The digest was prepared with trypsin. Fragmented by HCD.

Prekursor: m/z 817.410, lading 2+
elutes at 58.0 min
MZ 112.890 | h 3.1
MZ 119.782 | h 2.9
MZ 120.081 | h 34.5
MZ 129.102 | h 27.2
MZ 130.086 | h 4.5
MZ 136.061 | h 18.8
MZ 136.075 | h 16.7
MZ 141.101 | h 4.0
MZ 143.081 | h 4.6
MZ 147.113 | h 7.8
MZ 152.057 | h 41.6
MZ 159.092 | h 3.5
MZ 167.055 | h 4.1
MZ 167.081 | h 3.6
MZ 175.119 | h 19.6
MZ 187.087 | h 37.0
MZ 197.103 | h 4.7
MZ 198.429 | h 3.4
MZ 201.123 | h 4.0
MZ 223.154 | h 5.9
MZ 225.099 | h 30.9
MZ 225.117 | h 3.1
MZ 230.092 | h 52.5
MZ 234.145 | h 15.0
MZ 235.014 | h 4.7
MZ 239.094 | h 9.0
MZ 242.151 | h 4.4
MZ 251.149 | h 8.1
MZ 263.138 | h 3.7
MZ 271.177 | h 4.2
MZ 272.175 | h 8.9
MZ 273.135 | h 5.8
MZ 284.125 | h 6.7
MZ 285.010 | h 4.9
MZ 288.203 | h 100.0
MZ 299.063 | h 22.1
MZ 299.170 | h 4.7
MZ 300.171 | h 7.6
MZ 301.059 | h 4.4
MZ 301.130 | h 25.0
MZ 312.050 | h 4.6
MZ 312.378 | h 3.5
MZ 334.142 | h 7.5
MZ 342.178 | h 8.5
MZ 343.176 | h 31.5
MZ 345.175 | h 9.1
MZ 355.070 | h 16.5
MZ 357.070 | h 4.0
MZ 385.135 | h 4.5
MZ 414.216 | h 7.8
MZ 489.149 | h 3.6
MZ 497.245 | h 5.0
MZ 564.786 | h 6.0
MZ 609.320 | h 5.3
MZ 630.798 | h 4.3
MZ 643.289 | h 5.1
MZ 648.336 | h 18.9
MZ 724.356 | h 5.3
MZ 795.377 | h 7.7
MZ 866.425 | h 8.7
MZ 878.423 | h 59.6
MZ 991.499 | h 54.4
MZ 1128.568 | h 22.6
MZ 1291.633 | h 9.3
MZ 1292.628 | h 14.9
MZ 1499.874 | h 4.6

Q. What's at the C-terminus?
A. Arginine, symbol R.

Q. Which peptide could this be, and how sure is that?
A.
1. [Carbamyl]-WIYHLTEGSTDLR [good, 90%]

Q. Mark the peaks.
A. 175.119 y1 | 288.203 y2 | 648.336 y6 | 878.423 y8 | 991.499 y9 | 1128.568 y10 | 564.786 y10++ | 1291.633 y11 | 230.092 b1 | 343.176 b2 | 643.289 b4 | 271.177 y2-NH3 | 223.154 HL-CO internal | 251.149 HL internal | 273.135 YH-CO internal | 301.130 YH internal | 414.216 IYH internal | 136.075 Imm-Y | 159.092 Imm-W